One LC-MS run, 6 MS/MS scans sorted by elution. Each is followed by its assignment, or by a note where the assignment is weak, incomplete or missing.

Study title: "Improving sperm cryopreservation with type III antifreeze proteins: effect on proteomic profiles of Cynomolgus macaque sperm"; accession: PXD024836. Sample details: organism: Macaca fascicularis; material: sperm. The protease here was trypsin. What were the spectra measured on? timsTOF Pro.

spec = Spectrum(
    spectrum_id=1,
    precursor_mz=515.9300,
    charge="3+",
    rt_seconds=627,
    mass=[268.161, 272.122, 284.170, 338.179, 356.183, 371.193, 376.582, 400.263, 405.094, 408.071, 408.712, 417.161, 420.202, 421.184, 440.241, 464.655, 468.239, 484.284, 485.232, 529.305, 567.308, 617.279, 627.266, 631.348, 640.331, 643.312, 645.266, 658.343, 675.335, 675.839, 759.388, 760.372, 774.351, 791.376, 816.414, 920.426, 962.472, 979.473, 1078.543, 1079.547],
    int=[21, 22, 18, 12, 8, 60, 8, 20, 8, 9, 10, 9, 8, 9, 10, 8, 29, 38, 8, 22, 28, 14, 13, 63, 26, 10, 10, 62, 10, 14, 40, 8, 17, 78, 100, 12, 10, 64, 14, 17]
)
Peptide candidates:
- PVAAEVYGTEEKPR [99%]
Elemental formula: C68H108N18O23
Theoretical neutral mass: 1544.7835 Da
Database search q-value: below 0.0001
Residues whose order the peaks leave open: P1-V2, A4-E5, K12-R14
Assigned peaks:
268.161 → b3
272.122 → internal-AAE
371.193 → y6-H2O(2+)
400.263 → y3
408.712 → y7(2+)
417.161 → internal-GTEE
468.239 → b5
529.305 → y4
567.308 → b6
640.331 → y5-H2O
658.343 → y5
675.335 → y12(2+)
675.839 → y12(2+) 13C
759.388 → y6
816.414 → y7
979.473 → y8
1078.543 → y9
1079.547 → y9 13C

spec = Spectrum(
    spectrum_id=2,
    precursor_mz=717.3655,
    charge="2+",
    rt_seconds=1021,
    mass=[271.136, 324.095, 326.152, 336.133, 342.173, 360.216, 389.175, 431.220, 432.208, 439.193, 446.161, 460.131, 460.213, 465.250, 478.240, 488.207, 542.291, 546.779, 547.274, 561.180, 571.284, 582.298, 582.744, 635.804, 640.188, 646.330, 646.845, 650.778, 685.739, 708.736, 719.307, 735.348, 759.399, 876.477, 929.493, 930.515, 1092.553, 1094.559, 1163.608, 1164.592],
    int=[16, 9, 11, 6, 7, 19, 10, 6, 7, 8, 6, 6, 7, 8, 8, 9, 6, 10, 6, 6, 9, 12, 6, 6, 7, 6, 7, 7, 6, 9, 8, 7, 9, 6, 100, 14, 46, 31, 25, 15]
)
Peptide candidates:
- GNVAYATST[Dehydrated]GGIVNK [15%]
- GNVAYAT[Dehydrated]STGGIVNK [10%]
- GNVAYATS[Dehydrated]TGGIVNK [10%]
The fragments leave the site open.
Assigned peaks, assuming the first:
271.136 → b3
342.173 → b4
360.216 → y3
465.250 → y10(2+)
488.207 → b5-NH3
546.779 → y11(2+)
582.298 → y12(2+)
929.493 → y10
1092.553 → y11

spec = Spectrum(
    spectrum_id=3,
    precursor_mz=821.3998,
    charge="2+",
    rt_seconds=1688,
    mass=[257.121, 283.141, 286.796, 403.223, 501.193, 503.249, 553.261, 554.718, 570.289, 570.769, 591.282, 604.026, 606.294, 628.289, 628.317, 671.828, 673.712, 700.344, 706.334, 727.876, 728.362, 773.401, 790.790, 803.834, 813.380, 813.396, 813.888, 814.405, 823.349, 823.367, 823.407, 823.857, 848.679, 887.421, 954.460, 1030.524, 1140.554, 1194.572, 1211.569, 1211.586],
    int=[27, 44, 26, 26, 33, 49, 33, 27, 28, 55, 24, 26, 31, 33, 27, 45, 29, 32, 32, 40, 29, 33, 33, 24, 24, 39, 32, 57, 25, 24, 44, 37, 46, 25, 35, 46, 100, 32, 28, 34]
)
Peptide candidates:
- WLMAQQQ[Ammonia-loss]QELQQK [20%]
- WLMAQ[Ammonia-loss]QQQELQQK [15%]
- WLMAQQ[Ammonia-loss]QQELQQK [15%]
The fragments leave the site open.
Assigned peaks, assuming the first:
403.223 → y3
570.769 → y9(2+)
606.294 → y10(2+)
628.317 → y5-NH3
671.828 → y11(2+)
728.362 → y12(2+)
773.401 → y6
1140.554 → y9
1194.572 → y10-NH3
1211.586 → y10

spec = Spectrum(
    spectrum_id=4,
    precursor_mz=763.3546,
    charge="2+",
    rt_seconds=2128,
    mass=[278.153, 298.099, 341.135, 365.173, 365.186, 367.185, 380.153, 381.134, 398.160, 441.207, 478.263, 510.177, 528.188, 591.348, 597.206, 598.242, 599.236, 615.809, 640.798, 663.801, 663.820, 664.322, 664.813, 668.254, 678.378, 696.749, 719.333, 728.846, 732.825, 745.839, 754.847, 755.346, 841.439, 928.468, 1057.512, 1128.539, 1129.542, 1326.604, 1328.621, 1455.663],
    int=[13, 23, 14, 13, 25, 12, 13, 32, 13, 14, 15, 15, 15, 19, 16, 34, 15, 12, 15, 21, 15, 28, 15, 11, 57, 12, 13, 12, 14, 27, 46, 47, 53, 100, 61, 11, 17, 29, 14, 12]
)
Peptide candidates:
- AQDT[Dehydrated]AESYSLISMK [45%]
- AQD[Dehydrated]TAESYSLISMK [40%]
The fragments leave the site open.
Assigned peaks, assuming the first:
278.153 → y2
298.099 → b3-NH3
365.186 → y3
380.153 → b4-H2O
381.134 → b4-NH3
398.160 → b4
478.263 → y4
591.348 → y5
598.242 → b6
663.820 → y12(2+)
668.254 → b7-NH3
678.378 → y6
719.333 → y13-NH3(2+)
754.847 → parent-NH3(2+)
755.346 → parent-NH3(2+) 13C
841.439 → y7
928.468 → y8
1057.512 → y9
1128.539 → y10
1326.604 → y12

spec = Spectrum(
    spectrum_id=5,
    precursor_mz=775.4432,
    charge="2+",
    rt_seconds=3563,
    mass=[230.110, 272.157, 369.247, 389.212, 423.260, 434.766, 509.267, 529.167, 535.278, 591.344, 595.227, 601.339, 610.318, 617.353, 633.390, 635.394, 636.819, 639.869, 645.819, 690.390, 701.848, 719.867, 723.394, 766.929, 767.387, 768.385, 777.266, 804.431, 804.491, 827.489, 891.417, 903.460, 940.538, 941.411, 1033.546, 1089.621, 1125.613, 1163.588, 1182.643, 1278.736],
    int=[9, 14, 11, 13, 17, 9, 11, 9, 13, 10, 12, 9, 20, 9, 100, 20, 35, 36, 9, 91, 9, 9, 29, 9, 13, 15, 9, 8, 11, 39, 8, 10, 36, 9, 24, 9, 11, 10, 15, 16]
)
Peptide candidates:
- GLTPTGT[Dehydrated]LPLGVLSGGK [20%]
- GLTPT[Dehydrated]GTLPLGVLSGGK [15%]
The fragments leave the site open.
Assigned peaks, assuming the first:
272.157 → b3
509.267 → b6-H2O
591.344 → y13(2+)
610.318 → b7
617.353 → y7
639.869 → y14(2+)
690.390 → y15(2+)
723.394 → b8
766.929 → parent-NH3(2+)
827.489 → y9
1089.621 → b12
1278.736 → y14

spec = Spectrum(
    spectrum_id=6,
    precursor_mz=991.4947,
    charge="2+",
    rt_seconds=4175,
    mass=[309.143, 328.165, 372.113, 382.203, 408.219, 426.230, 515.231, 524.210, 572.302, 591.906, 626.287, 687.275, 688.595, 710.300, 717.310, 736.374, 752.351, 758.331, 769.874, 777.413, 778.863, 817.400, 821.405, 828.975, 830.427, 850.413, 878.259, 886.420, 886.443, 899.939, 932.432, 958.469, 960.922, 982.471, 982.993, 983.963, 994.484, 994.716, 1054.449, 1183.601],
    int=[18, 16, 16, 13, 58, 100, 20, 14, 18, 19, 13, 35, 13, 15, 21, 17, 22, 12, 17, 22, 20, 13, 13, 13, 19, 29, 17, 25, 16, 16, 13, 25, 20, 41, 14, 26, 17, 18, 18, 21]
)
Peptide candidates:
- PGATVPTDFATFPSSAFLR [35%]
Assigned peaks:
408.219 → b5-H2O
426.230 → b5
769.874 → y14-H2O(2+)
777.413 → y7
886.420 → b9
982.993 → parent-NH3(2+)